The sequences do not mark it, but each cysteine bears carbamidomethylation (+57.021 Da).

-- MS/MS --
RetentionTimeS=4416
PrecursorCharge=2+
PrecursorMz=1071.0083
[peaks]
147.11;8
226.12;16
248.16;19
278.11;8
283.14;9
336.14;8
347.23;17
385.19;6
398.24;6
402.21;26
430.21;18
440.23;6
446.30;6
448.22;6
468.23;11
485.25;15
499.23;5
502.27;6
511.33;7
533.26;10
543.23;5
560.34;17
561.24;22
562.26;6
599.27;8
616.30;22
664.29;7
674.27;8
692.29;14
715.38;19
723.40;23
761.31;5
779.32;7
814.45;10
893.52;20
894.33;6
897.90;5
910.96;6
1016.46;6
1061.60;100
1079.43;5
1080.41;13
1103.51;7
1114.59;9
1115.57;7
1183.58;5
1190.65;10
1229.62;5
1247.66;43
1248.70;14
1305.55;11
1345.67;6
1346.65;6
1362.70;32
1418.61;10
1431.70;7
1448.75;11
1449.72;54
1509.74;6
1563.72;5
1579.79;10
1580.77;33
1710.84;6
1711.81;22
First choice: GPAGFMMSN(deam)GEPAGLYNVVTK, probability 99%
Modified residues: deamidation on N9 | Monoisotopic mass: 2139.9969 Da | Mass error: +2.4 ppm | Explained intensity: 66% | Bond coverage: 16 of 20 | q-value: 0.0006 | Species: Segatella baroniae | Measured neutral mass: 2140.002 Da | Order taken from the database: G1-A3, P12-A13, G14-L15
Peak identities:
y1	147.11
b3	226.12
y2	248.16
internal YN	278.11
b4	283.14
internal GFM	336.14
y3	347.23
a5	402.21
b5	430.21
y4	446.30
internal GLYN	448.22
internal PAGLY	502.27
y5	560.34
a7	664.29
b7-H2O	674.27
b7	692.29
y6	723.40
b8-H2O	761.31
b8	779.32
y8	893.52
y10	1061.60
b11	1080.41
y11	1190.65
y12	1247.66
y13-NH3	1345.67
y13	1362.70
b15	1418.61
y14	1449.72
y15-NH3	1563.72
y15	1580.77
y16	1711.81

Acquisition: Organism(s): Segatella baroniae B14. Experimental condition: strain: B14; material: cells; medium: M2-B. Proteolysis was carried out with trypsin. Fragment spectra were generated by HCD and measured on Q Exactive HF.